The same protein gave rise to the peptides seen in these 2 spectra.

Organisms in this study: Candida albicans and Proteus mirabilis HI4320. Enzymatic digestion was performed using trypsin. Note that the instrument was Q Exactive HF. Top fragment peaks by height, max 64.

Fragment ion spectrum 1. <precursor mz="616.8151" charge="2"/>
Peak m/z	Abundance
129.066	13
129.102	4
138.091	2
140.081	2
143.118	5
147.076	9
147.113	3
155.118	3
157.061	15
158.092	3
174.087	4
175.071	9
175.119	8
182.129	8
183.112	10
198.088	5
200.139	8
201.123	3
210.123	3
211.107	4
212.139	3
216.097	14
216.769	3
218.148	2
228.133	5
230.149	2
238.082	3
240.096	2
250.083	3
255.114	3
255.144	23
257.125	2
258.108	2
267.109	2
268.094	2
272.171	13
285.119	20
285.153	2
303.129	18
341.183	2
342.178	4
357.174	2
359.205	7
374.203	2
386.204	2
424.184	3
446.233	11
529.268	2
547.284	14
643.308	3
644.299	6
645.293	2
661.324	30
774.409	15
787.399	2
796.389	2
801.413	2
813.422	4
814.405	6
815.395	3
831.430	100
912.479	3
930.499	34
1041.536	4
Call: SSQVGLNTSSPR
ID confidence: confident
Peaks accounted for: 147.08: a2, 157.06: b2-H2O, 158.09: y1-NH3, 175.07: b2, 175.12: y1, 198.09: internal-SQ-H2O, 200.14: internal-QV-CO, 216.10: internal-SQ, 228.13: internal-QV, 255.14: y2-NH3, 272.17: y2, 285.12: b3-H2O, 285.15: internal-QVG, 303.13: b3, 342.18: y3-NH3, 359.21: y3, 386.20: internal-GLNT, 446.23: y4, 529.27: y5-H2O, 547.28: y5, 643.31: y6-H2O, 644.30: y6-NH3, 661.32: y6, 774.41: y7, 787.40: b8, 813.42: y8-H2O, 814.41: y8-NH3, 831.43: y8, 912.48: y9-H2O, 930.50: y9, 1041.54: y10-NH3

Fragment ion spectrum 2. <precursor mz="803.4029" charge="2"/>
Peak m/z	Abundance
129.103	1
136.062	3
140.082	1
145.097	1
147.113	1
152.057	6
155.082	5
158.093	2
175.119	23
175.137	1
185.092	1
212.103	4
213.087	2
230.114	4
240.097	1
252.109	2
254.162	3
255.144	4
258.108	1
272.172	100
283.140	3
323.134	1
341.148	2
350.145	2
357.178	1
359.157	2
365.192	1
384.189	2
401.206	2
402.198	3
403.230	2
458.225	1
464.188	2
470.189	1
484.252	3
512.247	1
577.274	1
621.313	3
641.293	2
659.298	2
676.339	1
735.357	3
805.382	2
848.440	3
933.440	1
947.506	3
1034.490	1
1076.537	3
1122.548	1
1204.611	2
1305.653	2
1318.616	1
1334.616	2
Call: ATQTQEVLNHPDPR
ID confidence: confident
Peaks accounted for: 145.10: a2, 155.08: b2-H2O, 158.09: y1-NH3, 175.12: y1, 185.09: internal-PD-CO, 212.10: internal-TQ-H2O, 213.09: internal-PD, 230.11: internal-TQ, 240.10: internal-QE-H2O, 252.11: internal-NH, 254.16: y2-H2O, 255.14: y2-NH3, 258.11: internal-QE, 272.17: y2, 283.14: b3-H2O, 341.15: internal-TQE-H2O, 350.15: internal-HPD, 357.18: internal-QEV, 359.16: internal-TQE, 365.19: internal-LNH, 384.19: b4-H2O, 402.20: b4, 458.23: internal-TQEV, 464.19: internal-NHPD, 484.25: y4, 512.25: b5-H2O, 621.31: y5, 641.29: b6-H2O, 659.30: b6, 735.36: y6, 848.44: y7, 947.51: y8, 1076.54: y9, 1122.55: b10, 1204.61: y10, 1305.65: y11, 1334.62: b12

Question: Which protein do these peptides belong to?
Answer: N5-carboxyaminoimidazole ribonucleotide mutase (purE, B4F1M9, Proteus mirabilis).

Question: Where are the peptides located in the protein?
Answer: SSQVGLNTSSPR (2-13), ATQTQEVLNHPDPR (157-170).

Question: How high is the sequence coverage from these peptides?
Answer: Coverage by residue: 26 of 173 (15%).